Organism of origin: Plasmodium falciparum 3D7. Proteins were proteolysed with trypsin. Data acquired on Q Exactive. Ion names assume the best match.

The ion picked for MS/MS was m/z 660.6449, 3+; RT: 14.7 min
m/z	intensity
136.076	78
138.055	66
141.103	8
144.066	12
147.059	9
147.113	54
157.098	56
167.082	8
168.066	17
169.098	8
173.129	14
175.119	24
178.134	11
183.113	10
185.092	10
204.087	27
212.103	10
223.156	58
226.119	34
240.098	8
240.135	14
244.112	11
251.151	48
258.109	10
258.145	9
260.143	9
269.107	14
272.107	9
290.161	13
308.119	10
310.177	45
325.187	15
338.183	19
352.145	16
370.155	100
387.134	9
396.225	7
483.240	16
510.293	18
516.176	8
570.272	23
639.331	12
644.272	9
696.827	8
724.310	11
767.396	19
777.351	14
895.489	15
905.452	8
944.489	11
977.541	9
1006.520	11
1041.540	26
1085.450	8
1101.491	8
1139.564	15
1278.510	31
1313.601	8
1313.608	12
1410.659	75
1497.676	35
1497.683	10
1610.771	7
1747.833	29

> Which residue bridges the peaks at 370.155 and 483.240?
Observed 113.085, residue mass 113.084, matched to leucine or isoleucine (L/I).

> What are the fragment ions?
147.113: y1+ +K | 310.177: y2+ +Y | 510.293: y4+ +SL | 639.331: y5+ +E | 767.396: y6+ +Q | 895.489: y7+ +K | 1139.564: y9+ +DE | 1313.601: y10+ +C(+71.04) | 1410.659: y11+ +P | 1497.683: y12+ +S | 1610.771: y13+ +I | 1747.833: y14+ +H | 370.155: b3+ +TMH | 483.240: b4+ +I | 570.272: b5+ +S | 1085.450: b9+ | 1006.520: y8-H2O+ | 696.827: y11-H2O++ | 352.145: b3-H2O+ | 157.098: int(SP-CO) | 167.082: int(SP-H2O) | 185.092: int(SP) | 223.156: int(HI-CO) | 240.098: int(QE-H2O) | 240.135: int(EK-H2O) | 244.112: int(PC(+71.04)-CO) | 251.151: int(HI) | 258.109: int(QE) | 258.145: int(EK) | 269.107: int(MH) | 272.107: int(PC(+71.04)) | 338.183: int(HIS) | 387.134: int(PC(+71.04)D) | 516.176: int(PC(+71.04)DE) | 644.272: int(PC(+71.04)DEK) | 136.076: immonium Y

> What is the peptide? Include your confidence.
TMHISPC(+71.04)DEKQESLYK
Est. probability: 90%
Other possibilities: none close

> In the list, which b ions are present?
b3, b4, b5 and b9.

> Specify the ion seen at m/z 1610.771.
Ion y13+ is the peak at m/z 1610.771: the last 13 residues (ISPCDEKQESLYK), charge 1+.